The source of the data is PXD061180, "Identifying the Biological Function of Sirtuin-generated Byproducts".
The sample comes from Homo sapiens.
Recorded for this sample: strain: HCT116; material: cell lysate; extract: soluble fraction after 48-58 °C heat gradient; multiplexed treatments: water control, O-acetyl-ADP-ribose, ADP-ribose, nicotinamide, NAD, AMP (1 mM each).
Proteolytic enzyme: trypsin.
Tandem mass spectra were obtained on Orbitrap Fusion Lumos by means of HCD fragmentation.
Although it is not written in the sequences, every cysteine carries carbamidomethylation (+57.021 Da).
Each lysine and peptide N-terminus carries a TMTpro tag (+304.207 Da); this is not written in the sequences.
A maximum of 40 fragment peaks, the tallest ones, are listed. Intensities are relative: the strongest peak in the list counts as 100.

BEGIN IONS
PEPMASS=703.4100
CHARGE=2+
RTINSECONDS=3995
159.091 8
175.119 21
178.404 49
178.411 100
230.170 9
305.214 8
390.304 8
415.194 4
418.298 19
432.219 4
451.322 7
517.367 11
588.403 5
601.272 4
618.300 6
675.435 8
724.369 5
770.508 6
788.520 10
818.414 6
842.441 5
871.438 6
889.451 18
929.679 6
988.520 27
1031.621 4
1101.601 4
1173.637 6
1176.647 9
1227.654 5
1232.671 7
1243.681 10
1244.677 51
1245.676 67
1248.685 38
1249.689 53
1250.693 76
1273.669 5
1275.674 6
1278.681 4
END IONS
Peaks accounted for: y1 (175.12); y4 (432.22); y5 (618.30); y7 (818.41); y8 (889.45); y9 (988.52); b1 (418.30); b2 (517.37); b3 (588.40); b4 (675.44); b5 (788.52); b7 (1031.62); y4-NH3 (415.19); y5-NH3 (601.27); y8-H2O (871.44); b5-H2O (770.51); a1 (390.30); W immonium (159.09); tag ion (305.21)
Best match: LVASLWGAER
Confidence in the match: 0.99
Calculated monoisotopic mass: 1404.8050 Da | Error: +0.3 ppm | Bonds covered: 8 of 9 | Protein match: Wings apart-like protein homolog (WAPL, Q7Z5K2) | Taxon: Homo sapiens | Neutral mass: 1404.805 Da